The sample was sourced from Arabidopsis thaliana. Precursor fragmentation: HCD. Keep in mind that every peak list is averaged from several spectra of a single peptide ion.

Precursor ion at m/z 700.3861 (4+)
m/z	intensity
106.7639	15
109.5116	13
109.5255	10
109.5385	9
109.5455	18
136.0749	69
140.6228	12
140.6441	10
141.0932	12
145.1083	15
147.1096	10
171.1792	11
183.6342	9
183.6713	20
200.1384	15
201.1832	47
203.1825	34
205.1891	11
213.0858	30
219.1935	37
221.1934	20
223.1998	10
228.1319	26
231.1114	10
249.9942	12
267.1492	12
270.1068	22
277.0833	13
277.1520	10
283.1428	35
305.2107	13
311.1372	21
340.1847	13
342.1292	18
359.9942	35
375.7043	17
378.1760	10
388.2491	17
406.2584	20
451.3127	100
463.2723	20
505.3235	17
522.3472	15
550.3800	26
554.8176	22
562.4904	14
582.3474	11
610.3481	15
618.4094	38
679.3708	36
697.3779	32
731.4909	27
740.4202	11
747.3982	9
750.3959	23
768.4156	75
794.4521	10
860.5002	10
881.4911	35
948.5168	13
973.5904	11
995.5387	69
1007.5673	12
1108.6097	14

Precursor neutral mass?
(m/z − 1.00728) × 4 = 2797.515 Da.

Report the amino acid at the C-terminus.
Lysine, written K.

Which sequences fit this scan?
  [iTRAQ8plex]-TGFSAINLIYFFTAGPDEVK[iTRAQ8plex] 99%

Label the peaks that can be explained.
imm. Y	136.0749
int. IN-28	200.1384
int. PD	213.0858
int. IN	228.1319
int. GPD	270.1068
int. IY	277.1520
int. YF-28	283.1428
tag ion	305.2107
int. YF	311.1372
int. PDE	342.1292
b1	406.2584
y1	451.3127
b2	463.2723
y2	550.3800
a3	582.3474
b3	610.3481
b4-18	679.3708
b4	697.3779
a5	740.4202
b5-18	750.3959
b5	768.4156
y4	794.4521
b6	881.4911
y6	948.5168
b7	995.5387
b8	1108.6097